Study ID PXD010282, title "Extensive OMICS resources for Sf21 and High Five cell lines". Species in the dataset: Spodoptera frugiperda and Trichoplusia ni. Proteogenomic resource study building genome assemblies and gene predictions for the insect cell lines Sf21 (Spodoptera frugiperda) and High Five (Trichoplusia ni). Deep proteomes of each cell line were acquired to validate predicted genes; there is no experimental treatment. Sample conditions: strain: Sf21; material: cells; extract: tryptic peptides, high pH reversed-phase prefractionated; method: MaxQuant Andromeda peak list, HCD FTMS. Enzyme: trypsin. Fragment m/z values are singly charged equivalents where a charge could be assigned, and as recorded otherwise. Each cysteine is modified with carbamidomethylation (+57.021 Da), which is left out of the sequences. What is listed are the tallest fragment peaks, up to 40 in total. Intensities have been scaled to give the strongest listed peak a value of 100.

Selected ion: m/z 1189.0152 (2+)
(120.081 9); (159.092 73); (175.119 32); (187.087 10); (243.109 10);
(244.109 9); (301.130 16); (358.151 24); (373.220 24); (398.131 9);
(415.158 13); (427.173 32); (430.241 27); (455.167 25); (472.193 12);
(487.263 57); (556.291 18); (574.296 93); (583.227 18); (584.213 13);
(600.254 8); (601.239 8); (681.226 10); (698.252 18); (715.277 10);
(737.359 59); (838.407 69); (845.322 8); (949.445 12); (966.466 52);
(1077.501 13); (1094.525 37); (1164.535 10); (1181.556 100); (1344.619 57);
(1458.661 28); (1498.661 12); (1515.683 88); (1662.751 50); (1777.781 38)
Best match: GGWGNQDFGNYSQQTYSGGPTR [0.99]
Intensity explained: 92%
Bonds covered: 18 of 21
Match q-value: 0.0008
Protein: Heterogeneous nuclear ribonucleoprotein A1, A2/B1 homolog (LOC118269926, A0A2H1VBA5)
Protein positions: 256-277
Protein's organism: Spodoptera frugiperda
Stretches of unproven order: G1-W3, P20-T21
Fragment ions: 120.081 = imm. F; 159.092 = imm. W; 175.119 = y1; 243.109 = internal NQ; 244.109 = internal GW; 301.130 = b3; 358.151 = b4; 373.220 = y3; 415.158 = internal GNQD; 430.241 = y4; 455.167 = b5-NH3; 472.193 = b5; 487.263 = y5; 574.296 = y6; 583.227 = b6-NH3; 600.254 = b6; 698.252 = b7-NH3; 715.277 = b7; 737.359 = y7; 838.407 = y8; 845.322 = b8-NH3; 949.445 = y9-NH3; 966.466 = y9; 1077.501 = y10-NH3; 1094.525 = y10; 1164.535 = y11-NH3; 1181.556 = y11; 1344.619 = y12; 1458.661 = y13; 1498.661 = y14-NH3; 1515.683 = y14; 1662.751 = y15; 1777.781 = y16